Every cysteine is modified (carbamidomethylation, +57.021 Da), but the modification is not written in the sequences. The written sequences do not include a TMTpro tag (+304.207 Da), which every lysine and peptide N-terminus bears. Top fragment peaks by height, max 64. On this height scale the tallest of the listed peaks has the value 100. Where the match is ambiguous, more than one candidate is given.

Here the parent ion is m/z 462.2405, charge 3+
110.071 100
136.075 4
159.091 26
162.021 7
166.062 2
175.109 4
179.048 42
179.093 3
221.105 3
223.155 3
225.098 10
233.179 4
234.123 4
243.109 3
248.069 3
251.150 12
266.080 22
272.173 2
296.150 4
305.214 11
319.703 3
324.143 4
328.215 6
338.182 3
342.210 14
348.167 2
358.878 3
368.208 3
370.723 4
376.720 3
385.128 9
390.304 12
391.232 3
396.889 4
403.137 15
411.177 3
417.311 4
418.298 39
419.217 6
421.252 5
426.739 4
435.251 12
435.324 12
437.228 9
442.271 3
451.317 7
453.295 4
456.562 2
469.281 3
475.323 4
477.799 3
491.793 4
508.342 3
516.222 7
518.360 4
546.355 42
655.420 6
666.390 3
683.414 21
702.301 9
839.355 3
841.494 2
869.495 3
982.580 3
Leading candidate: LQHWIHSC [99%]
Elemental formula: C56[13C]7H94N16[15N]2O15S; Theoretical neutral mass: 1383.7042 Da; Explained intensity: 79%; Bonds covered: 7 of 7; Protein: 1-phosphatidylinositol 4,5-bisphosphate phosphodiesterase delta-1 (PLCD1, P51178); Location: 141-148; Species: Homo sapiens; Precursor neutral mass: 1383.700 Da; Peptide ends: one end was not made by the enzyme
Ion assignments:
y1 179.048
y2 266.080
y3 403.137
y4 516.222
y5 702.301
y6 839.355
b1 418.298
b2 546.355
b3 683.414
b3^2 342.210
b4 869.495
b4^2 435.251
b5 982.580
b5^2 491.793
y2-H2O 248.069
y3-H2O 385.128
y6-H2O^2 411.177
b3-NH3 666.390
b4-NH3^2 426.739
a1 390.304
a2 518.360
a3 655.420
a4 841.494
precursor-NH3^3 456.562
IH-CO internal 223.155
HS internal 225.098
IH internal 251.150
HW-CO internal 296.150
HW internal 324.143
IHS internal 338.182
HWI internal 437.228
immonium H 110.071
immonium W 159.091
whole tag 305.214

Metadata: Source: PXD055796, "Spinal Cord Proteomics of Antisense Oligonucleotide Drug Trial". Source species: Homo sapiens. Experimental condition: run type: fraction series; material: spinal cord tissue; extract: high-pH reversed-phase peptide fraction; fraction: 05. Digestion of the proteins employed trypsin. Data were collected with HCD fragmentation on Orbitrap Astral.